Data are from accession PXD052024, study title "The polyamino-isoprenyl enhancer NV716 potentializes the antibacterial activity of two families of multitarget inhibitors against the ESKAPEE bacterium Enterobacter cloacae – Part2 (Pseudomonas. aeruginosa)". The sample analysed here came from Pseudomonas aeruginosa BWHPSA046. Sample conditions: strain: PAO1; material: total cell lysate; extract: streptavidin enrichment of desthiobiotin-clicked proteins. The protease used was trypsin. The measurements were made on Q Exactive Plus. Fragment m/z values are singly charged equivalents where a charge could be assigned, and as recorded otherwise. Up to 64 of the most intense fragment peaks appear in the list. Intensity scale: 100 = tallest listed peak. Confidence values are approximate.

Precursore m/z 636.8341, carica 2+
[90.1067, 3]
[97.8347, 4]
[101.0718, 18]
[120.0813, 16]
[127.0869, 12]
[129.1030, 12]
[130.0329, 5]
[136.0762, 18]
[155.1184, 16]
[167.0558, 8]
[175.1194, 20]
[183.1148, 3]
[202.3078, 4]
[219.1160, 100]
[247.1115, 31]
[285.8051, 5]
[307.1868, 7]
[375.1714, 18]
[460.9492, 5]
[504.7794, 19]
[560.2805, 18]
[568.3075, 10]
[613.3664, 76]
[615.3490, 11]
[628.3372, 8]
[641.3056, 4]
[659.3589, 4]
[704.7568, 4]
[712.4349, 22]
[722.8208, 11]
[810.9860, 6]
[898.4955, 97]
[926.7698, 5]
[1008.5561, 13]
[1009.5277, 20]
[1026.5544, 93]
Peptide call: M(+15.99)VQGEVPEVLR, probability 99%
Formula: C54H93N15O18S | Calculated monoisotopic mass: 1271.6544 Da | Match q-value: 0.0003 | Measured neutral mass: 1271.654 Da | Residues the ladder does not order: M1-V2, G4-E5, P7-L10
Annotation:
- 101.0718: Imm-Q
- 175.1194: y1
- 183.1148: b2-64
- 219.1160: a2
- 247.1115: b2
- 307.1868: y5^2
- 375.1714: b3
- 504.7794: y9-18^2
- 613.3664: y5
- 712.4349: y6
- 898.4955: y8
- 1008.5561: y9-18
- 1009.5277: y9-17
- 1026.5544: y9